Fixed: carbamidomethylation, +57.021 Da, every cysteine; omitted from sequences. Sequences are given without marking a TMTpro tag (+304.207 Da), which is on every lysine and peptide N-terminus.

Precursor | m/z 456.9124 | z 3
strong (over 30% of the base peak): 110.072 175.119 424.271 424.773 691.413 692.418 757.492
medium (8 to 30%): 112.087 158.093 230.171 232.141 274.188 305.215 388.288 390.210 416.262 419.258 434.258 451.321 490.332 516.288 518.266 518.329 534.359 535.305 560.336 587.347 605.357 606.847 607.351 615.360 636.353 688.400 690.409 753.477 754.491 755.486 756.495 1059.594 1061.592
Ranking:
* GGVSM[Oxidation]VQGASR | firm, 99%
Modifications: oxidation on M5
Chemical formula: C49[13C]7H98N16[15N]2O19S
Precursor mass error: +0.1 ppm
Bonds covered: 6 of 10
Residues the ladder does not order: G1-G2, M5-V6, G8-S10
Peak identities: y1 at 175.119 | tag ion at 305.215 | b2 at 419.258 | b4-H2O at 587.347 | y1-NH3 at 158.093 | y4 at 390.210 | y5 at 518.266 | immonium R-NH3 at 112.087 | b5-CH4SO at 688.400 | b3 at 518.329 | b4 at 605.357 | a3 at 490.332

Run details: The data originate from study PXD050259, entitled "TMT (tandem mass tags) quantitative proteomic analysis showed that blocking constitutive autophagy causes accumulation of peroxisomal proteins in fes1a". Organism(s): Arabidopsis thaliana. The sample: material: seedlings; medium: MS solid medium. Enzymatic digestion was performed using trypsin. MS2 spectra: HCD, acquired on Q Exactive HF.